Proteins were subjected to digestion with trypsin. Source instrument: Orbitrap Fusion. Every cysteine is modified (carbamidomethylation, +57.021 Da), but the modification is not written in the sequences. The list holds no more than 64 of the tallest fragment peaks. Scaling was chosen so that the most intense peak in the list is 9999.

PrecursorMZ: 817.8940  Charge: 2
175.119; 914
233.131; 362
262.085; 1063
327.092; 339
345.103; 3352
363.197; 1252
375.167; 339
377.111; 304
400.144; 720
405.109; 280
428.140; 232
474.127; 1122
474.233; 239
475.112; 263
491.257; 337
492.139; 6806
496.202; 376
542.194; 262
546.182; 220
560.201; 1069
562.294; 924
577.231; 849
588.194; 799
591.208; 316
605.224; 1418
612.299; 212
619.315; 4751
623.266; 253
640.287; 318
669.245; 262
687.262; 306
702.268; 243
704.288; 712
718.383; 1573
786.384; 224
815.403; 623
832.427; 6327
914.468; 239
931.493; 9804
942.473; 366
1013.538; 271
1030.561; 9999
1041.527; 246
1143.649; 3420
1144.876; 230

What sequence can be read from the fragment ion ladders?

Neutral mass 1633.773 Da (precursor m/z 817.8940, 2+).

Start at 19.018 (water plus a proton) and follow the y series from the C-terminus:
y1 175.119: +156.101 = R
y3 363.197: +188.078 = a gap, perhaps G + M, or S + T
y4 491.257: +128.060 = Q
y5 562.294: +71.037 = A
y6 619.315: +57.021 = G
y7 718.383: +99.068 = V
y8 832.427: +114.044 = N
y9 931.493: +99.066 = V
y10 1030.561: +99.068 = V
y11 1143.649: +113.088 = L/I
Last y ion to whole peptide (MH+): 491.13 = a gap that this step does not resolve

b ions read from the N-terminal end; the starting point is a proton (1.007):
b 345.103: +344.096 = a gap that this step does not resolve
b 492.139: +147.036 = M(+15.99)
b 605.224: +113.085 = L/I
b 704.288: +99.064 = V

These singly charged ions give only part of the sequence: <344.096>M(+15.99)LVVNVGAQ<188.078>R. L stands for leucine or isoleucine, which have the same mass.

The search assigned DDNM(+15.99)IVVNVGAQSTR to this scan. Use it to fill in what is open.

- DDN: calculated 344.097, observed 344.096
- ST: calculated 188.080, observed 188.078
Peptide mass: 1633.773 Da (calculated).

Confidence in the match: almost certain, 99%
Peak labels:
y1 175.119
y3 363.197
y4 491.257
y5 562.294
y6 619.315
y7 718.383
y8 832.427
y9 931.493
y10 1030.561
y11 1143.649
b3 345.103
b4 492.139
b5 605.224
b6 704.288
y4-17 474.233
y8-17 815.403
y9-17 914.468
y10-17 1013.538
b3-18 327.092
b4-64 428.140
b4-18 474.127
b4-17 475.112
b5-17 588.194
b6-17 687.262
a5 577.231
int. NM(+15.99) 262.085
int. NM(+15.99)I 375.167
int. DNM(+15.99) 377.111